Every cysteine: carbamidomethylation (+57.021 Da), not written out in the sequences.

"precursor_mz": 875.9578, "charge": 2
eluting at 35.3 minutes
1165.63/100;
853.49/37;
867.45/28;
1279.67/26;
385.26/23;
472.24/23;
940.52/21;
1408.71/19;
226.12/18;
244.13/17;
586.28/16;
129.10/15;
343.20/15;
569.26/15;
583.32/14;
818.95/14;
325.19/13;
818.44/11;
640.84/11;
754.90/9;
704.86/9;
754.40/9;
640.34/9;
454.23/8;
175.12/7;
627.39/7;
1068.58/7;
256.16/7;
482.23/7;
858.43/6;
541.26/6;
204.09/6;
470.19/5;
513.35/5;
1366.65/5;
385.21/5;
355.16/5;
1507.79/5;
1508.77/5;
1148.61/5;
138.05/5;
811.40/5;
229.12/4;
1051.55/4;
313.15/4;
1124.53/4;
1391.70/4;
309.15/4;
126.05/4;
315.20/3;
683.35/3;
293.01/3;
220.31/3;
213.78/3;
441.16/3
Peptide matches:
1. DKVENPQSPENKPLR (confident)
Modified residues: none; Mass error: +0.0 ppm; Cleavages seen: 12 of 14; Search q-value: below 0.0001; Taxon: Mus musculus; Neutral mass: 1749.901 Da; Order not shown by the fragments: P9-E10, P13-L14
Fragment annotation:
  175.12 y1
  226.12 b2-H2O
  229.12 internal VE
  244.13 b2
  313.15 internal PQS
  315.20 a3
  325.19 b3-H2O
  343.20 b3
  385.26 y3
  454.23 b4-H2O
  472.24 b4
  513.35 y4
  569.26 b5-NH3
  583.32 y10(2+)
  586.28 b5
  627.39 y5
  640.34 y11(2+)
  640.84 y11(2+)+i
  704.86 y12(2+)
  754.40 y13(2+)
  754.90 y13(2+)+i
  811.40 b7
  818.44 y14(2+)
  818.95 y14(2+)+i
  853.49 y7
  867.45 parent-NH3(2+)
  940.52 y8
  1051.55 y9-NH3
  1068.58 y9
  1124.53 b10
  1148.61 y10-NH3
  1165.63 y10
  1279.67 y11
  1366.65 b12
  1391.70 y12-NH3
  1408.71 y12
  1507.79 y13

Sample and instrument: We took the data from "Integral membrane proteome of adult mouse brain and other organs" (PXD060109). The biological source of the sample is Mus musculus. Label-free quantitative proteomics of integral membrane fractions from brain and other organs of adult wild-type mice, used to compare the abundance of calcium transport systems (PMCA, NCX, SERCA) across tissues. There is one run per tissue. Membrane preparations extracted with 100 mM Na2CO3 pH 11, pellets solubilized in ComplexioLyte91, short SDS-PAGE, in-gel tryptic digestion; nanoLC C18 reversed-phase, LTQ Orbitrap XL (also Q Exactive HF-X), label-free quantification. The peptides come from proteins digested with trypsin.